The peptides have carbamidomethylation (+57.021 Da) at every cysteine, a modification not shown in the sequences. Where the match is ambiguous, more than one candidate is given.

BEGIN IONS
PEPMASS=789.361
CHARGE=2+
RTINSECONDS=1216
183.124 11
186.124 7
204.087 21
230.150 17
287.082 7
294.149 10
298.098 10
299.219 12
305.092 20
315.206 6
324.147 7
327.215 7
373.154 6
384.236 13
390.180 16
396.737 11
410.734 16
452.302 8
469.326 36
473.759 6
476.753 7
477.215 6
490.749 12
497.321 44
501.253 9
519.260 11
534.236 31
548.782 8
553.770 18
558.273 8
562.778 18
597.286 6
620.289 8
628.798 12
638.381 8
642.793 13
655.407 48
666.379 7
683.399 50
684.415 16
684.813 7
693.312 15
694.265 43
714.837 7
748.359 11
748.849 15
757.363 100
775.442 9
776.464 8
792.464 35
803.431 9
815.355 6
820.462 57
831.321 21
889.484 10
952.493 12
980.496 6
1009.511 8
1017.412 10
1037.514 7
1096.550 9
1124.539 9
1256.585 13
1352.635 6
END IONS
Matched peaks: 230.150 y2-CH4SO+ | 287.082 internal CGS-H2O | 294.149 y2+ | 299.219 a3+ | 305.092 internal CGS | 327.215 b3+ | 384.236 b4+ | 390.180 y3-CH4SO+ | 410.734 b7++ | 469.326 a5+ | 477.215 y4-CH4SO+ | 490.749 b8++ | 497.321 b5+ | 519.260 b9++ | 534.236 y5-CH4SO+ | 553.770 b10-H2O++ | 562.778 b10++ | 642.793 b11++ | 655.407 a6+ | 666.379 b6-NH3+ | 683.399 b6+ | 694.265 y6-CH4SO+ | 757.363 p-CH4SO++ | 792.464 a7+ | 803.431 b7-NH3+ | 820.462 b7+ | 831.321 y7-CH4SO+ | 952.493 a8+ | 980.496 b8+ | 1017.412 y8-CH4SO+ | 1037.514 b9+ | 1096.550 a10+ | 1124.539 b10+
Best match: RAVGIWHCGSCM(+15.99)K, 99%
PTMs: oxidation on M12
Formula: C65H104N22O18S3
Monoisotopic mass: 1576.7061 Da
Explained intensity: 72%
Cleavages seen: 9 of 12
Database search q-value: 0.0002
Protein match: Large ribosomal subunit protein eL43 (RPL37A, P61513)
Residues: 50-62
Observed mass: 1576.707 Da
Order not shown by the fragments: R1-V3, M12-K13

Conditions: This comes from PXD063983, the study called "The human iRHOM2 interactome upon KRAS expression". This sample is of Homo sapiens origin. The study asks which proteins bind the ADAM17 cofactor iRhom2 when oncogenic KRAS signalling is active. HA-tagged iRhom2, or empty vector as a bait control, was pulled down with anti-HA beads from HEK293T cells co-expressing GFP or KRAS G12V, in three independent experiments. The sample: material: cells (anti-HA immunoprecipitate); genotype: HA-iRhom2 wild type; treatment: GFP control; medium: DMEM high glucose with 10% FBS; extract: anti-HA pull-down, on-bead tryptic digest. Cleaved with trypsin. The peptide ions were fragmented by HCD; the mass spectrometer was Q Exactive.